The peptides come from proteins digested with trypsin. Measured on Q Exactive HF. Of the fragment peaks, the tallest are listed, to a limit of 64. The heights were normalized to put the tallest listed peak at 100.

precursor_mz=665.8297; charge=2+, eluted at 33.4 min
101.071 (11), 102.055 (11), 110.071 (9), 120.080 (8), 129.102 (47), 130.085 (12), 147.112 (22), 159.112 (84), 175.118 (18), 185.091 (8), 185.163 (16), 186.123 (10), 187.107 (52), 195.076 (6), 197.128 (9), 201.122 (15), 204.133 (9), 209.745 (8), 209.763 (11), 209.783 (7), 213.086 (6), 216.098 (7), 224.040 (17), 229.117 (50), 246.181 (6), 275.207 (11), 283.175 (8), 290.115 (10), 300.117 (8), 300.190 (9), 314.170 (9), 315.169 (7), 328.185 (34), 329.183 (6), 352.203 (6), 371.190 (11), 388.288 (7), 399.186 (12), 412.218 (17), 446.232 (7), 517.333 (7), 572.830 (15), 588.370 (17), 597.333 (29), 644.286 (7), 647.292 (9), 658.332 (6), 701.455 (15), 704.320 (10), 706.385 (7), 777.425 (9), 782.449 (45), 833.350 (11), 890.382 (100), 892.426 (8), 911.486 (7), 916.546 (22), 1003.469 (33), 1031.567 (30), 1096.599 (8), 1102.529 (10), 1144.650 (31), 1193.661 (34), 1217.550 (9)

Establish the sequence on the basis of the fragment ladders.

The neutral mass calculated from the precursor m/z 665.8297 and charge 2+ is 1329.645 Da.

The y series is read from the C-terminus and starts from water plus a proton (19.018):
y1 175.118: +156.100 = R
y ion 446.232: +271.114 = a gap consistent with D + R
y ion 704.320: +258.088 = maybe E + E
y ion 833.350: +129.030 = E
y ion 890.382: +57.032 = G
y ion 1003.469: +113.087 = L/I
y ion 1102.529: +99.060 = V
y ion 1217.550: +115.021 = D
Intact peptide (MH+) less the final y ion: 113.10 = L/I

Start at 1.007 (a proton) and follow the b series from the N-terminus:
b2 229.117: +228.110 = a gap consistent with D + L/I, or E + V, or M + P
b3 328.185: +99.068 = V

So far the sequence reads LDVLGE<gap 258.088><gap 271.114>R, with masses in place of the unread parts. Any L could be I.

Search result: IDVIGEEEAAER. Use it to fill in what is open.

258.088 = EE (calculated 258.085)
271.114 = AAE (calculated 271.117)
Calculated mass 1329.641 Da; observed 1329.645 Da.

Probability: 0.99
Peaks accounted for:
* 890.382 = y8
* 229.117 = b2
* 328.185 = b3
* 1003.469 = y9
* 175.118 = y1
* 201.122 = a2
* 833.350 = y7
* 102.055 = Imm-E
* 1102.529 = y10
* 704.320 = y6
* 1217.550 = y11
* 300.190 = a3
* 446.232 = y4
Probably co-isolated: SVLDSQLAEIKK [z=2] - y1 147.112, b2 187.107, y2 275.207, y3 388.288, y4 517.333, y5 588.370, y6 701.455, y8 916.546, y9 1031.567, y10 1144.650